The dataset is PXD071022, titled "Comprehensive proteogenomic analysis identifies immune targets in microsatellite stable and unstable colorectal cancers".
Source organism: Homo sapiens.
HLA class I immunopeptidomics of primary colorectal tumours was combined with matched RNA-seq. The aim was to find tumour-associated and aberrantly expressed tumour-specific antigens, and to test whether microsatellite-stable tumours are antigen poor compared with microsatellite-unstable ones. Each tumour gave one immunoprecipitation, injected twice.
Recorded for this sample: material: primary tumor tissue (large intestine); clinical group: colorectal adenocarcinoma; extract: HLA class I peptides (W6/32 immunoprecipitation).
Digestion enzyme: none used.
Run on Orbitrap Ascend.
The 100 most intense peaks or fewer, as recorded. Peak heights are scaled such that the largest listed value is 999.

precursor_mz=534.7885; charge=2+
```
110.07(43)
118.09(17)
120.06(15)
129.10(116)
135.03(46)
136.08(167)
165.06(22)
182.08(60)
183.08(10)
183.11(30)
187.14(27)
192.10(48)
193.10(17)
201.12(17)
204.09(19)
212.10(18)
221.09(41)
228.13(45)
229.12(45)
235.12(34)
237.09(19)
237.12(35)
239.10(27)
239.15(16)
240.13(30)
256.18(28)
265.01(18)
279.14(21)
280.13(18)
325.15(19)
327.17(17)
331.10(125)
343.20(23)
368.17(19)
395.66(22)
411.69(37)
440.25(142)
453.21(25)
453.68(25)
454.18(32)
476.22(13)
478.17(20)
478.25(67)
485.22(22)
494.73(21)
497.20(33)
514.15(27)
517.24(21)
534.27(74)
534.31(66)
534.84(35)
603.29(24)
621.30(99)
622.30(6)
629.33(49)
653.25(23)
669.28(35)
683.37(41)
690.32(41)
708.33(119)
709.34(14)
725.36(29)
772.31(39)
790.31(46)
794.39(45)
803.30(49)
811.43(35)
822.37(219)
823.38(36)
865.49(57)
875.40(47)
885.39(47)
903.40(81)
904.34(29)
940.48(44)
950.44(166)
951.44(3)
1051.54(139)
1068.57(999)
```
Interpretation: KEQDKPPNL
Conf.: 90%
Modified residues: none
Chemical formula: C46H77N13O16
Theoretical neutral mass: 1067.5611 Da
Precursor mass error: +1.2 ppm
Matched intensity: 32%
Bond coverage: 5 of 8
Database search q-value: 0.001
From protein: Peptidyl-prolyl cis-trans isomerase-like 4 (PPIL4, Q8WUA2)
Organism: Homo sapiens
Precursor neutral mass: 1067.562 Da
Order taken from the database: D4-K5, P7-L9
Annotation: 343.20 is y3; 440.25 is y4; 683.37 is y6; 811.43 is y7; 940.48 is y8; 629.33 is b5; 228.13 is y2-H2O; 229.12 is y2-NH3; 240.13 is b2-H2O; 1068.57 is prec